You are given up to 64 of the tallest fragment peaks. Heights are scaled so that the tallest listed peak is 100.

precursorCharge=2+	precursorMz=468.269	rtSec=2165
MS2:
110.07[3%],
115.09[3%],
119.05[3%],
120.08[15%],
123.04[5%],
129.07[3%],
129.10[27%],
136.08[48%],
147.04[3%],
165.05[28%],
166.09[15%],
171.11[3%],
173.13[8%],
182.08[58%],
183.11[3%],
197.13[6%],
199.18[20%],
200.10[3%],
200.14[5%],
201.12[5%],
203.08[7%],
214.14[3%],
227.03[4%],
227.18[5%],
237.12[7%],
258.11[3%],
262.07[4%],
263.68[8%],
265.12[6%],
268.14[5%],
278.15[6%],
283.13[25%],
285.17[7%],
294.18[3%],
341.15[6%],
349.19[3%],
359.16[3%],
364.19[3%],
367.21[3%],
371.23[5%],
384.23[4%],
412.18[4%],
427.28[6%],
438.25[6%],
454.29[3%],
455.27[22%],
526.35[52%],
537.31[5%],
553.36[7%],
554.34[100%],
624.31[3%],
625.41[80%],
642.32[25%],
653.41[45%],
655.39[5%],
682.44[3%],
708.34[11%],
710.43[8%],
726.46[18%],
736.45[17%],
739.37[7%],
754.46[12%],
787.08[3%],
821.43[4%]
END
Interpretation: GARVAVVTY
Confidence: 0.99
Alternatives: -
Molecular formula: C42H70N12O12 | Calculated monoisotopic mass: 934.5236 Da | Matched intensity: 66% | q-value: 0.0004 | Source protein: Collagen alpha-3(VI) chain (COL6A3, P12111) | Protein positions: 2442-2450 | Measured neutral mass: 934.523 Da
What each peak is:
182.08: y1+
283.13: y2+
129.07: b2+
285.17: b3+
384.23: b4+
455.27: b5+
554.34: b6+
653.41: b7+
754.46: b8+
265.12: y2-H2O+
364.19: y3-H2O+
268.14: b3-NH3+
367.21: b4-NH3+
438.25: b5-NH3+
537.31: b6-NH3+
736.45: b8-H2O+
427.28: a5+
526.35: a6+
625.41: a7+
726.46: a8+
171.11: internal VA
173.13: internal VT-CO
183.11: internal VT-H2O
201.12: internal VT
371.23: internal AVVT
136.08: imm. Y

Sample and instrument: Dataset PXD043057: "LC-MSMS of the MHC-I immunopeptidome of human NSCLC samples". The biological material was derived from Homo sapiens. Sample conditions: material: lung tumor tissue; clinical group: non-small cell lung carcinoma; extract: MHC class I immunoprecipitation (W6/32), eluted peptides. No protease was added before measurement. Which instrument? orbitrap.